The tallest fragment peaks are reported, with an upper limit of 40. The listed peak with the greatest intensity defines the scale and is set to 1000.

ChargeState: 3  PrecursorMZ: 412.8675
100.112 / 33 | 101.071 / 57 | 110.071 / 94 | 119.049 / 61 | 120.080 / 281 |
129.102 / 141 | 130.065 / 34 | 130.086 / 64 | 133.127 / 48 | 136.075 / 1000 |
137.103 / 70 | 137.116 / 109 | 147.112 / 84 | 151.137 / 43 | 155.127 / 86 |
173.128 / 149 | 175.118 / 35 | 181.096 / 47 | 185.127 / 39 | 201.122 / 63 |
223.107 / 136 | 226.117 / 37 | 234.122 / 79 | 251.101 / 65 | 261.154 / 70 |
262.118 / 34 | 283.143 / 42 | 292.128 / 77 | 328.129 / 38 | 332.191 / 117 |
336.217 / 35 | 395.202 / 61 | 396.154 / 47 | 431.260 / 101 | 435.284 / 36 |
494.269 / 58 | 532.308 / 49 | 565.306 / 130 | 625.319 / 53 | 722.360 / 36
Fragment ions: 147.112 y1; 261.154 y2; 332.191 y3; 431.260 y4; 532.308 y5; 251.101 b2; 129.102 y1-H2O; 130.086 y1-NH3; 396.154 b3-H2O; 223.107 a2; 173.128 internal TV-CO; 201.122 internal TV; 292.128 internal YQ; 101.071 imm(Q); 136.075 imm(Y)
Top candidate: YSYQYTVANK
Match probability: 99%
Also possible: nothing close
PTMs: none | Backbone bonds with an ion: 6 of 9 | Protein match: Endoplasmic reticulum-Golgi intermediate compartment protein 1 (ERGIC1, Q969X5) | Position in protein: 205-214 | Neutral mass: 1235.581 Da

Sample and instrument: The biological source of the sample is Homo sapiens. Sample details: material: cultured cells; method: SILAC triplex (light, medium, heavy), Q Exactive HCD DDA; mixed cell types: embryonic stem cells, embryonic stem cell-derived MSC, bone marrow-derived MSC; extract: cytosolic protein fraction; fraction: 11. For digestion, trypsin was used. For these spectra the fragmentation method was HCD.